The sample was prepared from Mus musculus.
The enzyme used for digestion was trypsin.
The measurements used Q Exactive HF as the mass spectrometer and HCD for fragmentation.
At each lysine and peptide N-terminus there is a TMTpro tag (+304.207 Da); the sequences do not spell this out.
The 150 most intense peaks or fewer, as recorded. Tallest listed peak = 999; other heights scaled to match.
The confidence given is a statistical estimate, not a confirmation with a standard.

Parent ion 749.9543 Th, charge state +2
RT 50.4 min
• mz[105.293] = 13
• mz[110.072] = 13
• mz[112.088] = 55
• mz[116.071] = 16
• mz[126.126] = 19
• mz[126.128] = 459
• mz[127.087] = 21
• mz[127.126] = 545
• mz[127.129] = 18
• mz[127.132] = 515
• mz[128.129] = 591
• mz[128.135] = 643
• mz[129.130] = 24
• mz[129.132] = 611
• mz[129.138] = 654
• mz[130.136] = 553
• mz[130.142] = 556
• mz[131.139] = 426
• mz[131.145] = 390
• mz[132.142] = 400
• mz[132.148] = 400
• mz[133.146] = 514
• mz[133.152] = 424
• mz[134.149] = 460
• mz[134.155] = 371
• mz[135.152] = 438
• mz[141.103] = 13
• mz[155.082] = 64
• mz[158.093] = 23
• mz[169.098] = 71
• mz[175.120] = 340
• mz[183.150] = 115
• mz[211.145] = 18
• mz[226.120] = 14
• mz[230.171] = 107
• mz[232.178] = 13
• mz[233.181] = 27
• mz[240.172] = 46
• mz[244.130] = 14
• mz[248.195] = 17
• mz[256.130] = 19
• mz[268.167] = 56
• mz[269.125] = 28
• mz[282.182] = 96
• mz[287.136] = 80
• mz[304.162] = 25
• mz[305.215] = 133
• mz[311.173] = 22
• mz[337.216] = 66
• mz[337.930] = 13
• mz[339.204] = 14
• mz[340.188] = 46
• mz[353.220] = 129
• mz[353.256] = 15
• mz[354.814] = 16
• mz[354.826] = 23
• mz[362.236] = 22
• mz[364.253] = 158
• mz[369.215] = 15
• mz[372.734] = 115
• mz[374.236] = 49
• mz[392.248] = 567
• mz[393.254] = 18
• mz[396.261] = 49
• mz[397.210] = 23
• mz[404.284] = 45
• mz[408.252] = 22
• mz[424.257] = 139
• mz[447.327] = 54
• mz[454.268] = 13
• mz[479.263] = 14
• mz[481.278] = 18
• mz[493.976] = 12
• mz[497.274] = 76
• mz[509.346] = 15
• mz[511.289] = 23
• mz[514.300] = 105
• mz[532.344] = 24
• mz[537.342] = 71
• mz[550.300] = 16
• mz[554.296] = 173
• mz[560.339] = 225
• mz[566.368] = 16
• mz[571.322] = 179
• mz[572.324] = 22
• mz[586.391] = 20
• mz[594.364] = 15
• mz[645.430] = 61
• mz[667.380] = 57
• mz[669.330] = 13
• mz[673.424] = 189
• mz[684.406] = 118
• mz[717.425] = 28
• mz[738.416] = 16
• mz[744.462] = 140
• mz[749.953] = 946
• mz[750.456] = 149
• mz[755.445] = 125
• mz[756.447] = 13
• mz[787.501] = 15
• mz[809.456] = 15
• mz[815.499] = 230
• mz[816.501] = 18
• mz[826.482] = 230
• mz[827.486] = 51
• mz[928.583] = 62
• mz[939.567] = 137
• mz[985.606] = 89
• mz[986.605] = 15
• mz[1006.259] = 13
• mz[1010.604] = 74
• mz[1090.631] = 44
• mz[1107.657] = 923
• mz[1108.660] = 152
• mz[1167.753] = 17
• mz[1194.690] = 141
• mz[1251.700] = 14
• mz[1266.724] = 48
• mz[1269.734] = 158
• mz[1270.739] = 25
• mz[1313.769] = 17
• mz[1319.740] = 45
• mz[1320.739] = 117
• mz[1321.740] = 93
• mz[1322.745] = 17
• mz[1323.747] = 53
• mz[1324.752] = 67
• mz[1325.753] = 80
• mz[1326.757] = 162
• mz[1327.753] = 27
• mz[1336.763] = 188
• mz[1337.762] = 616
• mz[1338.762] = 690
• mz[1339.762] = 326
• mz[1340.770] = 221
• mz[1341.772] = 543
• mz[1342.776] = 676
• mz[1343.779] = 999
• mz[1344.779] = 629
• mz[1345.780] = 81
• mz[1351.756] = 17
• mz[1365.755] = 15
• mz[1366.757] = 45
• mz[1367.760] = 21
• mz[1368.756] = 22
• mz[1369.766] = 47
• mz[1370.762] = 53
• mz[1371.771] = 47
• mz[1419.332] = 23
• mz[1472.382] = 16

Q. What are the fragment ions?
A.
175.120: y1
304.162: y2
514.300: y4
571.322: y5
684.406: y6
755.445: y7
826.482: y8
939.567: y9
1010.604: y10
1107.657: y11
392.248: b1
560.339: b3
673.424: b4
744.462: b5
815.499: b6
928.583: b7
985.606: b8
158.093: y1-NH3
287.136: y2-NH3
497.274: y4-NH3
554.296: y5-NH3
667.380: y6-NH3
738.416: y7-NH3
809.456: y8-NH3
1090.631: y11-NH3
364.253: a1
532.344: a3
645.430: a4
787.501: a6
749.953: p(2+)
268.167: internal LGP
282.182: internal PAI
339.204: internal ALGP
340.188: internal PIE
353.220: internal PAIA
397.210: internal GPIE
424.257: internal PAIAA
537.342: internal PAIAAL
112.088: R-NH3 immonium
305.215: intact tag
126.126: reporter
126.128: reporter
127.126: reporter
127.129: reporter
127.132: reporter
128.129: reporter
128.135: reporter
129.130: reporter
129.132: reporter
129.138: reporter
130.136: reporter
130.142: reporter
131.139: reporter
131.145: reporter
132.142: reporter
132.148: reporter
133.146: reporter
133.152: reporter
134.149: reporter
134.155: reporter
135.152: reporter
393.254: b1 M+1
572.324: y5 M+1
750.456: p(2+) M+1
756.447: y7 M+1
816.501: b6 M+1
827.486: y8 M+1
986.605: b8 M+1
1108.660: y11 M+1

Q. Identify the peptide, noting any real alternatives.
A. SPAIAALGPIER 0.99

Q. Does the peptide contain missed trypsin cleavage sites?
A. Missed cleavages: none.